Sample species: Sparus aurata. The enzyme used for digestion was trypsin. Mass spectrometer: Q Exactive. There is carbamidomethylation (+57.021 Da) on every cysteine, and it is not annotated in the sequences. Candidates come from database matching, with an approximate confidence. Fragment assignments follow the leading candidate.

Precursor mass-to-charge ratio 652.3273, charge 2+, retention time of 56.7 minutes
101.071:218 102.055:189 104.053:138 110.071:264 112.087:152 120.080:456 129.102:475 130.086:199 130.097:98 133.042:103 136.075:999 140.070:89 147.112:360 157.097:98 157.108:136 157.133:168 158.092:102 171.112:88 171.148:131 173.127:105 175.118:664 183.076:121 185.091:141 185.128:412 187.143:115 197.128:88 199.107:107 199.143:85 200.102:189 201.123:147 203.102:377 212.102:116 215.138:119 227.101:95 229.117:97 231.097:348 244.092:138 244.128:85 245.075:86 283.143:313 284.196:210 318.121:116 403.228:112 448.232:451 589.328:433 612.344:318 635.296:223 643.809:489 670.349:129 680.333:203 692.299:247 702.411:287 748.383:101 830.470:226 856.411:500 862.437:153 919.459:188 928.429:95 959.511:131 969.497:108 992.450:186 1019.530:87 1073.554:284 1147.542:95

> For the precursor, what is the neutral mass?
Take the m/z, subtract 1.00728, multiply what remains by 2, and you get 1302.640 Da.

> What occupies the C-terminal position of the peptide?
R (arginine).

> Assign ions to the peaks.
m/z 175.12: y1 +R
m/z 403.23: y3 +LD
m/z 589.33: y5 +SV
m/z 702.41: y6 +L
m/z 830.47: y7 +Q
m/z 959.51: y8 +E
m/z 1073.55: y9 +N
m/z 231.10: b2 +TE
m/z 157.11: y1-18
m/z 158.09: y1-17
m/z 203.10: a2
m/z 643.81: precursor-17(2+)
m/z 101.07: imm. Q
m/z 102.06: imm. E
m/z 112.09: imm. R-17

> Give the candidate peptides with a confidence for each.
  TENEQLSVLDR (0.99)